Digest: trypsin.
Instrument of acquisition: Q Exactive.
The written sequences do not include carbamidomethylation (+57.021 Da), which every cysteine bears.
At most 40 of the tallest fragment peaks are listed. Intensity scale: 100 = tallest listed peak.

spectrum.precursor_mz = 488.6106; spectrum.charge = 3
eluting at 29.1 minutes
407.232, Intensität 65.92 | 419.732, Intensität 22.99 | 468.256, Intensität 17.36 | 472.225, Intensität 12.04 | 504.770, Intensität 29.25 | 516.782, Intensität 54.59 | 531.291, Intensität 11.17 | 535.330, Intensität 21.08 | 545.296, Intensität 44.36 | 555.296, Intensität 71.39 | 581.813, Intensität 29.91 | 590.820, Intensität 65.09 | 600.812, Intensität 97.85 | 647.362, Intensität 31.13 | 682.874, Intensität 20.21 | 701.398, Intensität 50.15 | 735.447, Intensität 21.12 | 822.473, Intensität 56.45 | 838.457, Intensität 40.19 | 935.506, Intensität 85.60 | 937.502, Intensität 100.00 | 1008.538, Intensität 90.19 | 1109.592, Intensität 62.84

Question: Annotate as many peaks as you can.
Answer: y(3)+ +PYK (407.232) | y(4)+ +K (535.330) | y(6)+ +SL (735.447) | y(7)+ +S (822.473) | y(8)+ +D (937.502) | y(9)+ +A (1008.538) | y(9)++ (504.770) | y(10)+ +T (1109.592) | y(10)++ (555.296) | y(11)++ +A (590.820) | y(12)++ +L (647.362) | y(13)++ +A (682.874) | y(11)-H2O++ (581.813)

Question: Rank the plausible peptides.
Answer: {"VALATADSSLKPYK": "99%"}
Likely also present: TFQGPPHGIQVER, charge 3, m/z 489.26; its peaks: y(4)+ (531.291) | y(6)+ (701.398) | y(7)+ (838.457) | y(8)+ (935.506)